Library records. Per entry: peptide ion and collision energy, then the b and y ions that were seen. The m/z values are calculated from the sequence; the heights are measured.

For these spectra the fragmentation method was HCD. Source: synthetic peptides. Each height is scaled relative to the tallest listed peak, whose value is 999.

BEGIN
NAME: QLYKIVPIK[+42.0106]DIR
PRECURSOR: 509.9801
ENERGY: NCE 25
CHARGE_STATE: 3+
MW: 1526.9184
#|mz|relative abundance|Annotation
1|175.119|30|y1
2|242.150|50|b2
3|287.171|60|y4^2+
4|288.203|490|y2
5|373.234|60|b6^2+
6|392.240|999|y6^2+
7|403.230|170|y3
8|421.760|40|b7^2+
9|441.774|60|y7^2+
10|533.308|10|b4
11|562.364|40|y9^2+
12|573.336|480|y4
13|643.895|230|y10^2+
14|646.392|60|b5
15|686.420|140|y5
16|700.437|80|y11^2+
17|745.461|130|b6
18|783.472|939|y6
19|882.541|40|y7
20|955.598|70|b8
21|995.625|30|y8
END

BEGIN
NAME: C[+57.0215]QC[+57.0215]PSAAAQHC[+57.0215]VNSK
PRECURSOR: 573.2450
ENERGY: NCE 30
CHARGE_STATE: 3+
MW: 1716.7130
#|mz|relative abundance|Annotation
1|147.113|90|y1
2|234.145|90|y2
3|289.096|440|b2
4|348.188|90|y3
5|372.677|70|y6^2+
6|447.256|20|y4
7|449.127|210|b3
8|472.224|70|y8^2+
9|507.743|90|y9^2+
10|543.261|70|y10^2+
11|556.224|20|b10^2+
12|586.777|170|y11^2+
13|607.287|170|y5
14|635.304|999|y12^2+
15|715.319|689|y13^2+
16|744.346|210|y6
17|872.404|90|y7
18|943.441|110|y8
19|1014.479|90|y9
20|1172.548|30|y11
END

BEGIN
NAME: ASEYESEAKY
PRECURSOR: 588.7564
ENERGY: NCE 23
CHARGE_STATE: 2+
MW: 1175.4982
#|mz|relative abundance|Annotation
1|159.076|430|b2
2|182.081|529|y1
3|288.119|310|b3
4|310.176|280|y2
5|381.213|220|y3
6|445.201|30|y7^2+
7|451.182|140|b4
8|498.219|170|b9^2+
9|509.722|230|y8^2+
10|510.256|140|y4
11|553.238|180|y9^2+
12|597.288|490|y5
13|667.257|60|b6
14|726.330|619|y6
15|796.300|120|b7
16|867.337|280|b8
17|889.394|999|y7
18|995.432|270|b9
19|1018.436|699|y8
20|1105.468|190|y9
END